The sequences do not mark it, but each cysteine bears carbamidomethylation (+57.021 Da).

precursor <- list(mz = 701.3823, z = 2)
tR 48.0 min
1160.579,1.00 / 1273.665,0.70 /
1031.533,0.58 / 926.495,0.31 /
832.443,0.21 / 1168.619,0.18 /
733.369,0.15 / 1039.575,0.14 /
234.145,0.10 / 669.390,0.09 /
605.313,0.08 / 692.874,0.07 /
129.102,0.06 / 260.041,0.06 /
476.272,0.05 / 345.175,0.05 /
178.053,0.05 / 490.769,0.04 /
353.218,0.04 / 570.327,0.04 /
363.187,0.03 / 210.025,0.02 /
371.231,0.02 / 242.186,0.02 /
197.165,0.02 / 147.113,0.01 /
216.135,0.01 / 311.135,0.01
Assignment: KLEAQVQELQ(deam)SK, probability 99%
Mass error: -0.8 ppm
Intensity explained: 95%
Cleavages seen: 10 of 11
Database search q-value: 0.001
Source protein: Myosin-11 (MYH11, P35749)
Order not shown by the fragments: A4-Q5
Assignments:
  147.113 y1
  234.145 y2
  363.187 y3
  476.272 y4
  605.313 y5
  733.369 y6
  832.443 y7
  1031.533 y9
  1160.579 y10
  1273.665 y11
  242.186 b2
  371.231 b3
  570.327 b5
  669.390 b6
  926.495 b8
  1039.575 b9
  1168.619 b10
  129.102 y1-H2O
  216.135 y2-H2O
  345.175 y3-H2O
  353.218 b3-H2O
  692.874 prec-NH3++

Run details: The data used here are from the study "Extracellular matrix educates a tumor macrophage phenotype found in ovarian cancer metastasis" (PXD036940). Species sampled: Homo sapiens. Protein digestion was performed with trypsin. Instrument = Q Exactive.